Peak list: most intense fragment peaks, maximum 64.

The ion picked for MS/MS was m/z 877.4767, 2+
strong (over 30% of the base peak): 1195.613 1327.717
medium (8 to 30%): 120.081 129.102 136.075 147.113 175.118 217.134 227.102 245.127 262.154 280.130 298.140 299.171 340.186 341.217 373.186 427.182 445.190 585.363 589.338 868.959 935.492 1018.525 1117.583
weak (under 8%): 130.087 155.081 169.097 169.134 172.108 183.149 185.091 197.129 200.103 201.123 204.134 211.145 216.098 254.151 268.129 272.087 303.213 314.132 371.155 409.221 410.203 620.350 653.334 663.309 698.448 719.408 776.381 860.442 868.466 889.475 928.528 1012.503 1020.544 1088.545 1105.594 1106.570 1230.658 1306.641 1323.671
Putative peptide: QAVQPLVEILNTGSER (confident, 99%)
Modifications: none
Elemental formula: C75H128N22O26
Explained intensity: 31%
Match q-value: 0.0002
Order taken from the database: Q1-A2, N11-E15
Fragment matches: 1327.72 [y12]; 373.19 [y3-H2O]; 1018.53 [y9]; 299.17 [b3]; 341.22 [int(ILN)]; 175.12 [y1]; 1117.58 [y10]; 868.96 [precursor-NH3²⁺]; 200.10 [b2]; 719.41 [b7-NH3]; 409.22 [b4-H2O]; 889.48 [y8]; 1230.66 [y11]; 663.31 [y6]; 776.38 [y7]; 868.47 [precursor-H2O²⁺]; 620.35 [b6-NH3]; 172.11 [a2]; 410.20 [b4-NH3]

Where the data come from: The sample is from Arabidopsis thaliana. The protein sample was treated with trypsin for digestion. Run on Orbitrap Exploris 480, fragmented with HCD.